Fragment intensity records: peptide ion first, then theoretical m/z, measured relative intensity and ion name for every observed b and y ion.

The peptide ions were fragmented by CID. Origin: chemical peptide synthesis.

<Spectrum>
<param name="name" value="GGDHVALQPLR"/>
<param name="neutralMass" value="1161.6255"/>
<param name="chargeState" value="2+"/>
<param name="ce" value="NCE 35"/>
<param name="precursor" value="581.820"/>
<ions>
  <peak mz="175.119" intensity="2.0" annotation="y(1)"/>
  <peak mz="349.221" intensity="2.0" annotation="y(6)++"/>
  <peak mz="367.136" intensity="17.0" annotation="b(4)"/>
  <peak mz="385.256" intensity="27.0" annotation="y(3)"/>
  <peak mz="438.222" intensity="22.0" annotation="b(9)++"/>
  <peak mz="466.204" intensity="44.0" annotation="b(5)"/>
  <peak mz="467.285" intensity="36.0" annotation="y(8)++"/>
  <peak mz="513.314" intensity="20.0" annotation="y(4)"/>
  <peak mz="524.799" intensity="3.0" annotation="y(9)++"/>
  <peak mz="537.242" intensity="15.0" annotation="b(6)"/>
  <peak mz="553.309" intensity="1.0" annotation="y(10)++"/>
  <peak mz="626.398" intensity="25.0" annotation="y(5)"/>
  <peak mz="650.326" intensity="17.0" annotation="b(7)"/>
  <peak mz="697.436" intensity="100.0" annotation="y(6)"/>
  <peak mz="778.384" intensity="23.0" annotation="b(8)"/>
  <peak mz="796.504" intensity="33.0" annotation="y(7)"/>
  <peak mz="988.521" intensity="5.0" annotation="b(10)"/>
</ions>
</Spectrum>

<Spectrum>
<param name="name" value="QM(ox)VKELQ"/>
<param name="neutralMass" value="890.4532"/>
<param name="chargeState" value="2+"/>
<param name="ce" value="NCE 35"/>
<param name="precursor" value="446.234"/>
<ions>
  <peak mz="147.076" intensity="84.9" annotation="y(1)"/>
  <peak mz="259.153" intensity="45.3" annotation="y(4)++"/>
  <peak mz="260.160" intensity="28.3" annotation="y(2)"/>
  <peak mz="276.101" intensity="11.3" annotation="b(2)"/>
  <peak mz="316.657" intensity="5.7" annotation="b(5)++"/>
  <peak mz="373.199" intensity="15.1" annotation="b(6)++"/>
  <peak mz="375.170" intensity="11.3" annotation="b(3)"/>
  <peak mz="382.205" intensity="11.3" annotation="y(6)++"/>
  <peak mz="389.203" intensity="49.0" annotation="y(3)"/>
  <peak mz="503.265" intensity="1.9" annotation="b(4)"/>
  <peak mz="517.298" intensity="100.0" annotation="y(4)"/>
  <peak mz="616.366" intensity="62.3" annotation="y(5)"/>
  <peak mz="632.307" intensity="5.7" annotation="b(5)"/>
  <peak mz="745.391" intensity="35.8" annotation="b(6)"/>
  <peak mz="763.402" intensity="24.5" annotation="y(6)"/>
</ions>
</Spectrum>

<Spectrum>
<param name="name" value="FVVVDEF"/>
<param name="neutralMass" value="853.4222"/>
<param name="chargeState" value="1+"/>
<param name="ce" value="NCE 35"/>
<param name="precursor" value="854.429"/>
<ions>
  <peak mz="247.144" intensity="3.0" annotation="b(2)"/>
  <peak mz="295.129" intensity="2.0" annotation="y(2)"/>
  <peak mz="346.213" intensity="15.0" annotation="b(3)"/>
  <peak mz="410.156" intensity="3.0" annotation="y(3)"/>
  <peak mz="445.281" intensity="20.0" annotation="b(4)"/>
  <peak mz="509.224" intensity="21.0" annotation="y(4)"/>
  <peak mz="560.308" intensity="24.0" annotation="b(5)"/>
  <peak mz="608.293" intensity="19.0" annotation="y(5)"/>
  <peak mz="689.350" intensity="100.0" annotation="b(6)"/>
  <peak mz="707.361" intensity="1.0" annotation="y(6)"/>
</ions>
</Spectrum>

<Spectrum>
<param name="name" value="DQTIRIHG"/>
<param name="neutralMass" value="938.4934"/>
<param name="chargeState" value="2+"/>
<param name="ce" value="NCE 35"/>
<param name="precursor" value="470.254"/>
<ions>
  <peak mz="213.098" intensity="18.7" annotation="y(2)"/>
  <peak mz="244.093" intensity="28.6" annotation="b(2)"/>
  <peak mz="307.666" intensity="1.1" annotation="b(5)++"/>
  <peak mz="326.182" intensity="7.7" annotation="y(3)"/>
  <peak mz="345.140" intensity="11.0" annotation="b(3)"/>
  <peak mz="348.711" intensity="11.0" annotation="y(6)++"/>
  <peak mz="412.741" intensity="54.9" annotation="y(7)++"/>
  <peak mz="432.738" intensity="100.0" annotation="b(7)++"/>
  <peak mz="482.283" intensity="25.3" annotation="y(4)"/>
  <peak mz="595.367" intensity="31.9" annotation="y(5)"/>
  <peak mz="614.326" intensity="13.2" annotation="b(5)"/>
  <peak mz="696.415" intensity="78.0" annotation="y(6)"/>
  <peak mz="727.410" intensity="38.5" annotation="b(6)"/>
</ions>
</Spectrum>